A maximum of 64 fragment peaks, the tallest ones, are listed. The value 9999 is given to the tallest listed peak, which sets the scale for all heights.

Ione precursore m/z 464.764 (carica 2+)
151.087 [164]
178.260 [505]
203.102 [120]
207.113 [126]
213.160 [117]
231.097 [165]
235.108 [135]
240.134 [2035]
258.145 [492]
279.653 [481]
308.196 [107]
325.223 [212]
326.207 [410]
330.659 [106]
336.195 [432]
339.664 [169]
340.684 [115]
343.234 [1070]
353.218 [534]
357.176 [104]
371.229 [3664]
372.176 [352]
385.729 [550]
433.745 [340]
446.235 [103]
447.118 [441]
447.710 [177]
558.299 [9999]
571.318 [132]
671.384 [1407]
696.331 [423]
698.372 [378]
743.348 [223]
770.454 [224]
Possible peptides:
- GTVLPSAQR | fairly high, 90%
Theoretical neutral mass: 927.5138 Da
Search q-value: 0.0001
Ion assignments: [(558.299, "y5+"), (371.229, "b4+"), (240.134, "b3-H2O+"), (671.384, "y6+"), (343.234, "a4+"), (385.729, "y7++"), (353.218, "b4-H2O+"), (258.145, "b3+"), (279.653, "y5++"), (336.195, "y6++"), (770.454, "y7+"), (213.160, "internal VL")]

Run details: Species of origin: Homo sapiens. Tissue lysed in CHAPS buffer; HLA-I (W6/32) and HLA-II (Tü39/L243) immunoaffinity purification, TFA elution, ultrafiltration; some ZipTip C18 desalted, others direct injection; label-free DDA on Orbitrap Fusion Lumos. Sample details: material: brain tumor tissue; clinical group: medulloblastoma; extract: HLA class I immunoprecipitation (W6/32). Note that the peptides were measured with no protease digestion. Run on Orbitrap Fusion Lumos, fragmented with CID.